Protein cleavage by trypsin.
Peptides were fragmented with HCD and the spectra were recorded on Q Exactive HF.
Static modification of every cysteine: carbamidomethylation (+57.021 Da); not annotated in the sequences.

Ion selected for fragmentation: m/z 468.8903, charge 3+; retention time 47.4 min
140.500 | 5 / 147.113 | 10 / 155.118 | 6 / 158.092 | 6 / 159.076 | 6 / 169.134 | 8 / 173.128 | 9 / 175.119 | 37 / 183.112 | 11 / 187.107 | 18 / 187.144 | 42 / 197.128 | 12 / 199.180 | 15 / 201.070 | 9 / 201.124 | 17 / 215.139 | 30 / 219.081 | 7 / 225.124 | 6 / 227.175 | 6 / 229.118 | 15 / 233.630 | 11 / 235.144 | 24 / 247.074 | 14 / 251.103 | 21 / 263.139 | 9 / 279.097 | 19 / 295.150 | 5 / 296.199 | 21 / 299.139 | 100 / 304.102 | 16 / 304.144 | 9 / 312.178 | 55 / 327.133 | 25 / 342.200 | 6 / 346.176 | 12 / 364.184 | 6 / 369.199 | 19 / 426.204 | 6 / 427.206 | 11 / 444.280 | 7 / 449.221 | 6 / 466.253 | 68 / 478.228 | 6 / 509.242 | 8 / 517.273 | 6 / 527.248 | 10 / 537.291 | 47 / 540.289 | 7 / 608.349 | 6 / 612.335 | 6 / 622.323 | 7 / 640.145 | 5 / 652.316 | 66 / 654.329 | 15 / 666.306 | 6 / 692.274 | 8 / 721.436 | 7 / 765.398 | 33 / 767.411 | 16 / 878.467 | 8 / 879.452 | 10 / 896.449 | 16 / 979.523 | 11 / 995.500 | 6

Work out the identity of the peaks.
175.119 is y1, 312.178 is y2, 427.206 is y3, 540.289 is y4, 654.329 is y5, 767.411 is y6, 896.449 is y7, 247.074 is b2, 158.092 is y1-NH3, 295.150 is y2-NH3, 219.081 is a2

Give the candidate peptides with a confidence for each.
MDYVEINIDHR [99%]
Apparently also in the isolation window: YYVTIIDAPGHR (3+), giving 327.133 is b2, 369.199 is y3, 426.204 is b3, 466.253 is y4, 527.248 is b4, 537.291 is y5, 652.316 is y6, 765.398 is y7